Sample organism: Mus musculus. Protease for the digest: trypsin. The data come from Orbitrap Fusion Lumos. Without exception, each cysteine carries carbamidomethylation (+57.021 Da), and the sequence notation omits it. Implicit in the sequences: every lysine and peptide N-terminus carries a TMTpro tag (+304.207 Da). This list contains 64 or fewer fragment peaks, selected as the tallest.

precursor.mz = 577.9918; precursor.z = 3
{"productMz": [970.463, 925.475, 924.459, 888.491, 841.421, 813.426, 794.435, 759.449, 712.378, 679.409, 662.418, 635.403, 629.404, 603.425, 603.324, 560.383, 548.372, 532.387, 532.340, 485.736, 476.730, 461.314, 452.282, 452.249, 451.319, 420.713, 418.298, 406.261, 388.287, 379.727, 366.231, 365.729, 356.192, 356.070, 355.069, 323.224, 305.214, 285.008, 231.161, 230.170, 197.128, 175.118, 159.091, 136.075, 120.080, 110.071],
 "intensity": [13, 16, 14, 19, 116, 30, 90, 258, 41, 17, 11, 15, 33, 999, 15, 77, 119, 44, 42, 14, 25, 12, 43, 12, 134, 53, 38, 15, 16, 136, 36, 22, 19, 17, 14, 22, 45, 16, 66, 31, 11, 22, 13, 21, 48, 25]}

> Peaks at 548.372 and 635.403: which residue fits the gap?
For a gap of 87.031, the match is serine (S), with residue mass 87.032.

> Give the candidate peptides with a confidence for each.
LNFDMTASPK
Posterior probability: 99%

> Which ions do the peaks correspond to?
{"451.319": "y1", "548.372": "y2", "635.403": "y3", "418.298": "b1", "532.340": "b2", "679.409": "b3", "794.435": "b4", "925.475": "b5", "120.080": "F immonium", "305.214": "intact tag"}

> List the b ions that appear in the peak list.
b1, b2, b3, b4 and b5.

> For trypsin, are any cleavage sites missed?
Zero.

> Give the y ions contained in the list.
y1, y2 and y3.